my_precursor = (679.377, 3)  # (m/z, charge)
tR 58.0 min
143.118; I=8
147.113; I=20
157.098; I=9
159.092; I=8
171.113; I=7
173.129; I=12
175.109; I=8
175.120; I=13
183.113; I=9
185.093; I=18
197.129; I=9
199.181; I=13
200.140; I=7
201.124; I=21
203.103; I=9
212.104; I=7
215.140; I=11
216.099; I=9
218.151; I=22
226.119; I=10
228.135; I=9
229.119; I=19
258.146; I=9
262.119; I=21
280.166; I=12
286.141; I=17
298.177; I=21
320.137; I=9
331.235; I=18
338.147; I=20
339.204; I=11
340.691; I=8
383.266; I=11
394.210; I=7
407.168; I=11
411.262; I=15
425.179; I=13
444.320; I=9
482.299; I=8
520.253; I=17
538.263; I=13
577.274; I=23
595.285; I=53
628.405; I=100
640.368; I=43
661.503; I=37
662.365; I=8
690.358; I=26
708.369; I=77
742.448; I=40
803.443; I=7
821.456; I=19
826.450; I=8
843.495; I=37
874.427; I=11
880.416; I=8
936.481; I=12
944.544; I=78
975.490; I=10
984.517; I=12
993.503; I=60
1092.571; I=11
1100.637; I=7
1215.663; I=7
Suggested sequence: EAHSLGILDGVTTNPSLIAK 99%
PTMs: none
Molecular formula: C89H150N24O30
Calculated mass: 2035.0950 Da
Share of listed intensity explained: 77%
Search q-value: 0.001
Order taken from the database: E1-H3, P15-S16
Peak labels: {"y6": 628.405, "y9": 944.544, "b7": 708.369, "b10": 993.503, "b6": 595.285, "y7": 742.448, "y8": 843.495, "b7-H2O": 690.358, "b6-H2O": 577.274, "y2": 218.151, "internal PSL": 298.177, "y2-NH3": 201.124, "y1": 147.113, "b3": 338.147, "internal LD": 229.119, "b8": 821.456, "y3": 331.235, "internal PS": 185.093, "internal LDG": 286.141, "b5-H2O": 520.253, "internal PSLI": 411.262, "b4": 425.179, "b5": 538.263, "internal PSL-H2O": 280.166, "b9": 936.481, "b4-H2O": 407.168, "b11": 1092.571, "b10-H2O": 975.490, "internal TN": 216.099, "internal TT": 203.103, "internal SLG": 258.146, "y4": 444.320, "b3-H2O": 320.137, "internal GV": 157.098, "internal TT-CO": 175.109, "internal LG-CO": 143.118, "internal PSLIA": 482.299, "internal LG": 171.113, "y2-H2O": 200.140, "y11": 1100.637, "internal NP": 212.104, "b8-H2O": 803.443, "y12": 1215.663}

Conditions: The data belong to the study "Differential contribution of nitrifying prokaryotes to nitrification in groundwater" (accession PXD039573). Peptides were produced with trypsin as the protease. The instrument was Q Exactive HF, and the fragmentation method was HCD.